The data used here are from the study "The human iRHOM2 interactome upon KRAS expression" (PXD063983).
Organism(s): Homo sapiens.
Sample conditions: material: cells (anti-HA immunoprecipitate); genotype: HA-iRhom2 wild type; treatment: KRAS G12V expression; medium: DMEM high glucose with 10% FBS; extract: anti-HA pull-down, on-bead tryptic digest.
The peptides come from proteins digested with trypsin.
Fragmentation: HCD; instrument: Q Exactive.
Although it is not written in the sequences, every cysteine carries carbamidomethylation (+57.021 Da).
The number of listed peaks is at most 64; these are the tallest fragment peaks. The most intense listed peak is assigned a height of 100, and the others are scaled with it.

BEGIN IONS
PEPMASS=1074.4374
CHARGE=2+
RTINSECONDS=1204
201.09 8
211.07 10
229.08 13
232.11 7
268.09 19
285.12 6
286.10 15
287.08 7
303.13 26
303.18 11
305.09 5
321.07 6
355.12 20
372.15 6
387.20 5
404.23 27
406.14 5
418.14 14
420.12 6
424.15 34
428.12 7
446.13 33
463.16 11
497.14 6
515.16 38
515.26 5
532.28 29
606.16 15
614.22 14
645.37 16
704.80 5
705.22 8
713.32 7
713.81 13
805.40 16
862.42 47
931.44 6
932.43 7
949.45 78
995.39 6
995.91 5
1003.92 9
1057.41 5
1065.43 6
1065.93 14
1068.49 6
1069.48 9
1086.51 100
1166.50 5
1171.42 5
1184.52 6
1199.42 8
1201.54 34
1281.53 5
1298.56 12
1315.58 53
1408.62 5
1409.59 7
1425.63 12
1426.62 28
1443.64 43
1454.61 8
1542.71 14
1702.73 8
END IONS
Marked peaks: 303.18 -> y2 +QR | 404.23 -> y3 +T | 532.28 -> y4 +Q | 645.37 -> y5 +I | 805.40 -> y6 +C | 862.42 -> y7 +G | 949.45 -> y8 +S | 1086.51 -> y9 +H | 1201.54 -> y10 +D | 1315.58 -> y11 +N | 1443.64 -> y12 +Q | 1542.71 -> y13 +V | 1702.73 -> y14 +C | 1003.92 -> y17²⁺ +SGC | 229.08 -> b2 +[+26.0157]-DS | 286.10 -> b3 +G | 446.13 -> b4 +C | 606.16 -> b5 +C | 1199.42 -> b10 | 387.20 -> y3-NH3 | 515.26 -> y4-NH3 | 931.44 -> y8-H2O | 932.43 -> y8-NH3 | 1068.49 -> y9-H2O | 1069.48 -> y9-NH3 | 1184.52 -> y10-NH3 | 1298.56 -> y11-NH3 | 1425.63 -> y12-H2O | 1426.62 -> y12-NH3 | 713.32 -> y12-H2O²⁺ | 713.81 -> y12-NH3²⁺ | 995.39 -> y17-NH3²⁺ | 211.07 -> b2-H2O | 268.09 -> b3-H2O | 428.12 -> b4-H2O | 201.09 -> a2 | 418.14 -> a4 | 1171.42 -> a10 | 1065.43 -> prec-H2O²⁺ | 1065.93 -> prec-NH3²⁺ | 287.08 -> int(SGC-H2O) | 305.09 -> int(SGC) | 321.07 -> int(CC)
Rank 1: [+26.0157]-DSGCCVQNDHSGCIQTQR
Conf.: probable
Close rivals: none
Modifications: an acetaldehyde adduct on the N-terminus | Calculated monoisotopic mass: 2146.8579 Da | Matched intensity: 77% | Bond coverage: 16 of 17 | Protein match: Inactive rhomboid protein 2 (RHBDF2, Q6PJF5) | Location: 496-513 | Organism: Homo sapiens | Order not fixed by the main ion series: Q17-R18